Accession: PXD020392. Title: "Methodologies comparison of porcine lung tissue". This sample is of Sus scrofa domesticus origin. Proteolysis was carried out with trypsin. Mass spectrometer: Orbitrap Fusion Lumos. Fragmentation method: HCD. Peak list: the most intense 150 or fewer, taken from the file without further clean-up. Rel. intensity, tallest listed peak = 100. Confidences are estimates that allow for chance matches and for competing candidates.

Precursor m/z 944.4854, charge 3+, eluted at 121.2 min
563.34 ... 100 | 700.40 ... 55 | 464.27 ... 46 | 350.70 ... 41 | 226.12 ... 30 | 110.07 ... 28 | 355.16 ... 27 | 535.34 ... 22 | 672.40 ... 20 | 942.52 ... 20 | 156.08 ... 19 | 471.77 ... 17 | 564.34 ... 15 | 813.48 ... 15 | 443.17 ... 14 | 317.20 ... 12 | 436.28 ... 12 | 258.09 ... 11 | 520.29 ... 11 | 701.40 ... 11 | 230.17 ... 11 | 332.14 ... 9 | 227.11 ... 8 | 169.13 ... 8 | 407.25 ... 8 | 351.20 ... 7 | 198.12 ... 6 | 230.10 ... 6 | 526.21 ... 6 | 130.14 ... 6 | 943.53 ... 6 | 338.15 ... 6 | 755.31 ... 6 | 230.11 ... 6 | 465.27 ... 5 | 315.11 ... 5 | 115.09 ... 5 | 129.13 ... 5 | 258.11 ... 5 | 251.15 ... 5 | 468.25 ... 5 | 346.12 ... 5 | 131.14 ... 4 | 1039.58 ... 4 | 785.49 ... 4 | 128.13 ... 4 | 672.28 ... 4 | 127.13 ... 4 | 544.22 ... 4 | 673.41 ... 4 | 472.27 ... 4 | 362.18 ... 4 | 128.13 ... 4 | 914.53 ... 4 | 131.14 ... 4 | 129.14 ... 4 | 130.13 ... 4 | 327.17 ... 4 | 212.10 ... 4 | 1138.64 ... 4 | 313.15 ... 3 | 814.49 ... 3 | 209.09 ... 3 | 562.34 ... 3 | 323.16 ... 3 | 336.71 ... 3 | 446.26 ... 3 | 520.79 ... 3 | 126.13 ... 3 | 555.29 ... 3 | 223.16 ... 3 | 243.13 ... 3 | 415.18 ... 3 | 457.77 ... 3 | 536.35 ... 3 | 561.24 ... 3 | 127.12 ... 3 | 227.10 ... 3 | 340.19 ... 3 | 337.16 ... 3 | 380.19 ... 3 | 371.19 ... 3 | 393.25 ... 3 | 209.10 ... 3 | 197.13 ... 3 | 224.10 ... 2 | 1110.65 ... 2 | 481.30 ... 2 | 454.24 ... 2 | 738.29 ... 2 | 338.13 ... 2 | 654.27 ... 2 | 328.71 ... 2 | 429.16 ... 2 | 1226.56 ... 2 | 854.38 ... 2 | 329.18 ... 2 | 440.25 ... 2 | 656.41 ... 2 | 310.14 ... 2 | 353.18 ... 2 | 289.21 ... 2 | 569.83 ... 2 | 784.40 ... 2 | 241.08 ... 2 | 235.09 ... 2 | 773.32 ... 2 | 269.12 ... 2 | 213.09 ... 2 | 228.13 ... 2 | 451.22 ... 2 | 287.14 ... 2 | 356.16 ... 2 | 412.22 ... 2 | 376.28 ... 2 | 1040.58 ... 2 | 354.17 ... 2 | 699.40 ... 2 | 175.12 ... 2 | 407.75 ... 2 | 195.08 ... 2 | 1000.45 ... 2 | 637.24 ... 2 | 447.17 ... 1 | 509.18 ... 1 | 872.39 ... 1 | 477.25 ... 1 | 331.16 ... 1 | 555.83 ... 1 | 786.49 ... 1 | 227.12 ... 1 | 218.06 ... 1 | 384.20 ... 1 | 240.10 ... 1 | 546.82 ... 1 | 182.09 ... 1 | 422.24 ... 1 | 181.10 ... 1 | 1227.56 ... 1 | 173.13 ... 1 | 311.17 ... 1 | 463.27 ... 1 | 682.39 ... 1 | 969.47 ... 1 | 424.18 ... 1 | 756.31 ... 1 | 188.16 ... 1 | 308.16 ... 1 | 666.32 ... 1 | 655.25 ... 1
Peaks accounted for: 563.34 [b(3)] | 700.40 [b(4)] | 464.27 [b(2)] | 350.70 [b(4)^2] | 226.12 [internal PQ] | 110.07 [Imm-H] | 355.16 [internal PQE] | 535.34 [a(3)] | 672.40 [a(4)] | 942.52 [b(6)] | 156.08 [y(1)] | 471.77 [b(6)^2] | 564.34 [b(3) isotope] | 813.48 [b(5)] | 443.17 [internal PC[+57.0215]GQ] | 317.20 [b(1)] | 436.28 [a(2)] | 258.09 [internal PC[+57.0215]] | 520.29 [b(7)^2] | 701.40 [b(4) isotope] | 230.17 [tag ion] | 227.11 [y(2)] | 169.13 [internal PV-28] | 407.25 [b(5)^2] | 351.20 [b(4)^2 isotope] | 198.12 [internal PQ-28] | 230.10 [internal PC[+57.0215]-28] | 130.14 [reporter ion] | 943.53 [b(6) isotope] | 338.15 [y(3)-17] | 230.11 [internal QT] | 465.27 [b(2) isotope] | 315.11 [internal PC[+57.0215]G] | 129.13 [reporter ion] | 258.11 [internal QE] | 251.15 [internal HL] | 468.25 [internal PQEL] | 346.12 [internal C[+57.0215]GQ] | 131.14 [reporter ion] | 1039.58 [b(7)] | 785.49 [a(5)] | 128.13 [reporter ion] | 672.28 [internal PC[+57.0215]GQTQ] | 127.13 [reporter ion] | 544.22 [internal PC[+57.0215]GQT] | 673.41 [a(4) isotope] | 472.27 [b(6)^2 isotope] | 362.18 [internal HLE-18] | 128.13 [reporter ion] | 914.53 [a(6)] | 131.14 [reporter ion] | 129.14 [reporter ion] | 130.13 [reporter ion] | 212.10 [internal QT-18] | 1138.64 [b(8)] | 313.15 [internal TQT-18] | 814.49 [b(5) isotope] | 209.09 [internal EP-18] | 446.26 [b(2)-18] | 520.79 [b(7)^2 isotope] | 126.13 [reporter ion] | 555.29 [y(5)] | 223.16 [internal HL-28] | 243.13 [internal LE] | 536.35 [a(3) isotope] | 127.12 [reporter ion] | 227.10 [internal EP] | 340.19 [internal LEP] | 337.16 [y(3)-18] | 380.19 [internal HLE] | 371.19 [internal QEL] | 209.10 [y(2)-18] | 197.13 [internal PV] | 1110.65 [a(8)] | 454.24 [y(4)] | 1226.56 [y(11)] | 329.18 [internal QTV] | 353.18 [internal QEL-18] | 289.21 [a(1)] | 569.83 [b(8)^2] | 784.40 [y(7)] | 269.12 [internal GQT-18] | 228.13 [internal VQ] | 287.14 [internal GQT] | 356.16 [internal PQE isotope] | 1040.58 [b(7) isotope] | 407.75 [b(5)^2 isotope] | 447.17 [internal C[+57.0215]GQT] | 477.25 [internal HLEP] | 331.16 [internal TQT] | 786.49 [a(5) isotope] | 227.12 [internal PQ isotope] | 218.06 [internal C[+57.0215]G] | 384.20 [internal FVH] | 240.10 [internal QE-18] | 422.24 [internal PVPQ] | 1227.56 [y(11) isotope] | 311.17 [internal QTV-18] | 682.39 [b(10)^2] | 969.47 [y(9)] | 666.32 [y(6)-17]
Leading candidate: [+229.1629]-SFVHLEPVPQELPC[+57.0215]GQTQTVQAH
Estimated probability: 99%
Modifications: a TMT 6/10/11-plex tag on the N-terminus and carbamidomethylation on C14
Precursor error: +2.4 ppm
Bonds covered: 16 of 22
Precursor neutral mass: 2830.434 Da
Cleavage: one end was not made by the enzyme